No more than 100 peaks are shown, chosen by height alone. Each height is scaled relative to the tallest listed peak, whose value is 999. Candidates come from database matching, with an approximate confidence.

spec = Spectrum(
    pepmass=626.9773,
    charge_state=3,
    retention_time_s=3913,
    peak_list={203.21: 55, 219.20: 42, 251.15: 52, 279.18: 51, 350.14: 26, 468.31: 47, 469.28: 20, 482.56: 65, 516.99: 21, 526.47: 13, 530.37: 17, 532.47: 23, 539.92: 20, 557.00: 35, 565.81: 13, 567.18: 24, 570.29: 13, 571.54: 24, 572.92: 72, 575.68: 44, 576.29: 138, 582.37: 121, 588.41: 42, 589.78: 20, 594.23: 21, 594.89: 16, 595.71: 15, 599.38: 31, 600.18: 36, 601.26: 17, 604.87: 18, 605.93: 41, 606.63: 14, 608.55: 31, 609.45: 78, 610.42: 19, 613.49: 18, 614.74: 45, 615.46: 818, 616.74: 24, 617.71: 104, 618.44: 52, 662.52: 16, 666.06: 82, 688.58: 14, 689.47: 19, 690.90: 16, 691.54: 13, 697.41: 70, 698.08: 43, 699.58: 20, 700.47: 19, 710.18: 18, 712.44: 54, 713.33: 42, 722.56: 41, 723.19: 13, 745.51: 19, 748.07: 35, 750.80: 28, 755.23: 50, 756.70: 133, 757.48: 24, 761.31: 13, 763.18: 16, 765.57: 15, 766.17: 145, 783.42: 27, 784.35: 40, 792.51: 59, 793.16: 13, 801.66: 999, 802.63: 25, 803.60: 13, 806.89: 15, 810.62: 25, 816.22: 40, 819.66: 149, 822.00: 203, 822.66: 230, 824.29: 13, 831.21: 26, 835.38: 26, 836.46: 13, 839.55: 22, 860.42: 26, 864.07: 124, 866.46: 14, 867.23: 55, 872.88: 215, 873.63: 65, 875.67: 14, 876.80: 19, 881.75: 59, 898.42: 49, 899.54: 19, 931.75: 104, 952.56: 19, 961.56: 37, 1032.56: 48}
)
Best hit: QIEDMLADKDKEIMTV
Confidence in the match: secure
Close rivals: n/a
Monoisotopic mass: 1877.9115 Da | Precursor error: -0.7 ppm | Bonds covered: 6 of 15 | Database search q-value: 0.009 | Species: Bacteroides thetaiotaomicron | Stretches of unproven order: Q1-I2, E3-D4, M5-A7, D8-K9, D10-I13, T15-V16
Assignments: [(219.20, "y2 +TV"), (350.14, "y3 +M"), (835.38, "y7"), (697.41, "y12 2+"), (819.66, "y14 2+ +ED"), (801.66, "b7"), (784.35, "b7-NH3"), (822.00, "b14-H2O 2+"), (872.88, "b15-NH3 2+ or b15-H2O 2+"), (802.63, "b7 isotope"), (836.46, "y7 isotope")]

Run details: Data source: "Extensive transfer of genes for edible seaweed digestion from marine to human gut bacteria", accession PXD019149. Sample from Bacteroides thetaiotaomicron. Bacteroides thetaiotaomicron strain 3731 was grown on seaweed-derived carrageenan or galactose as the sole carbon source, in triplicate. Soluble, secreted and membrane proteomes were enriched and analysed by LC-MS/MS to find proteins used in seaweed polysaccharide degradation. Conditions of this sample: strain: 3731. The proteins were cleaved with trypsin. Note that the data were acquired on LTQ Orbitrap Classic with CID fragmentation. Low-resolution MS/MS; allow 0.5 m/z on fragment masses.